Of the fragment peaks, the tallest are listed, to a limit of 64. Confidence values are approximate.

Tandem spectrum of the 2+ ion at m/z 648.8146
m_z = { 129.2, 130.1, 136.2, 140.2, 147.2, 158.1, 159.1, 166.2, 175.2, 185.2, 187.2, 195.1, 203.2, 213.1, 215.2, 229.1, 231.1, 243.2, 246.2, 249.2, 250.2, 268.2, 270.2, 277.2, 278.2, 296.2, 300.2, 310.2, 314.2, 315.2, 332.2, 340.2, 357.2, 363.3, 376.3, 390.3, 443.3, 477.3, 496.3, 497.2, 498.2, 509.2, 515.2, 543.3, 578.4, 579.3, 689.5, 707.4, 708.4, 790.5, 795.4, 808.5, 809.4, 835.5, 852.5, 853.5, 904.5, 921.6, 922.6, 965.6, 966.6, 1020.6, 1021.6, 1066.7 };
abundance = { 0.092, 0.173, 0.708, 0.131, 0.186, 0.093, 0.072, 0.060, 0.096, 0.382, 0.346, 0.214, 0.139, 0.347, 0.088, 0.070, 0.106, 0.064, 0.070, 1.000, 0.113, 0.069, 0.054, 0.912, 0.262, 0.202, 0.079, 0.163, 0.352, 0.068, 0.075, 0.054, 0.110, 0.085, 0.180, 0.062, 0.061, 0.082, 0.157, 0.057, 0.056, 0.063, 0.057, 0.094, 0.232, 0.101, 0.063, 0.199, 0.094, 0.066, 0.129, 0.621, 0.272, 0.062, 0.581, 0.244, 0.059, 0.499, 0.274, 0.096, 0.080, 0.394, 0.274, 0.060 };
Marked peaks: 147.2 [y1 +K] | 310.2 [y2 +Y] | 496.3 [y3 +W] | 795.4 [y6 +GNQ] | 852.5 [y7 +G] | 965.6 [y8 +L] | 1066.7 [y9 +T] | 231.1 [b2 +ET] | 332.2 [b3 +T] | 129.2 [y1-H2O] | 130.1 [y1-NH3] | 835.5 [y7-NH3] | 213.1 [b2-H2O] | 314.2 [b3-H2O] | 203.2 [a2] | 136.2 [immonium Y] | 497.2 [y3 iso1] | 853.5 [y7 iso1]
Possible sequences:
  ETTLGGNQWYK, probability 99%
Modified residues: none | Mass error: +0.0 ppm | Share of listed intensity explained: 30% | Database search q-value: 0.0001 | Species: Apis mellifera | Residues whose order the peaks leave open: E1-T2, G6-Q8

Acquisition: Sample origin: Apis mellifera. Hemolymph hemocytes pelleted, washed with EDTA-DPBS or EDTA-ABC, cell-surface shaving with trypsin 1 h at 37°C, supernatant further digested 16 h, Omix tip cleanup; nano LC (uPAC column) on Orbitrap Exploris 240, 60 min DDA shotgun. Recorded for this sample: material: hemocytes; extract: cell-surface tryptic shaving peptides. Protease: trypsin. Mass spectrometer: Orbitrap Exploris 240. Fragmentation method: HCD. MS2 resolution: low (0.5 m/z tolerance).